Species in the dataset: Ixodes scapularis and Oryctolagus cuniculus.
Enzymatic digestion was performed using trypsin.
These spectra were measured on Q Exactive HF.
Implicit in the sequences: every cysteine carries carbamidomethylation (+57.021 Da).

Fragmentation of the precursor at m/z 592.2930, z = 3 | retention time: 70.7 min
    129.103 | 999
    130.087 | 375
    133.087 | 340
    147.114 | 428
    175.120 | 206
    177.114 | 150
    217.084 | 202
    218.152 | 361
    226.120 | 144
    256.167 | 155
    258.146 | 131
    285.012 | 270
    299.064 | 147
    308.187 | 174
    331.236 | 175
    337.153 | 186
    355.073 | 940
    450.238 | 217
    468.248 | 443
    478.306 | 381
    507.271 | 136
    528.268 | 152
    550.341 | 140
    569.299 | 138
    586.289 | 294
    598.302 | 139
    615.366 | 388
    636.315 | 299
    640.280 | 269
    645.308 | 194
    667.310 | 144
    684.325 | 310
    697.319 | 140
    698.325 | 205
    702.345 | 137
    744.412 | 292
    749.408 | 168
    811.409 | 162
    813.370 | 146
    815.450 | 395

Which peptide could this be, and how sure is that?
{"EDKLTDEEAEHFLAK": "99%"}

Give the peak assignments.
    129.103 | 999 [y(1)-H2O]
    130.087 | 375 [y(1)-NH3]
    133.087 | 340 [?]
    147.114 | 428 [y(1)]
    175.120 | 206 [?]
    177.114 | 150 [?]
    217.084 | 202 [a(2)]
    218.152 | 361 [y(2)]
    226.120 | 144 [?]
    256.167 | 155 [?]
    258.146 | 131 [?]
    285.012 | 270 [?]
    299.064 | 147 [?]
    308.187 | 174 [y(5)^2]
    331.236 | 175 [y(3)]
    337.153 | 186 [?]
    355.073 | 940 [?]
    450.238 | 217 [?]
    468.248 | 443 [b(4)-H2O]
    478.306 | 381 [y(4)]
    507.271 | 136 [?]
    528.268 | 152 [y(9)-H2O^2]
    550.341 | 140 [?]
    569.299 | 138 [b(5)-H2O]
    586.289 | 294 [prec-H2O^3]
    598.302 | 139 [?]
    615.366 | 388 [y(5)]
    636.315 | 299 [?]
    640.280 | 269 [b(11)-H2O^2]
    645.308 | 194 [y(11)^2]
    667.310 | 144 [?]
    684.325 | 310 [b(6)-H2O]
    697.319 | 140 [?]
    698.325 | 205 [?]
    702.345 | 137 [?]
    744.412 | 292 [y(6)]
    749.408 | 168 [?]
    811.409 | 162 [?]
    813.370 | 146 [b(7)-H2O]
    815.450 | 395 [y(7)]

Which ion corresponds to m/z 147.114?
m/z 147.114 is assigned as y(1), that is, the last residue (K), charge 1+.

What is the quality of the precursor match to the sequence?
From the calculated m/z, 592.2880, an error of +8.5 ppm follows.

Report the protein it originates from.
Putative vitellogenin-2 (A0A4D5RGL4, Ixodes scapularis), residues 409 to 423 (shared; other genes: 2).

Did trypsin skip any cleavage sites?
The chain stayed uncut after K3, which makes 1.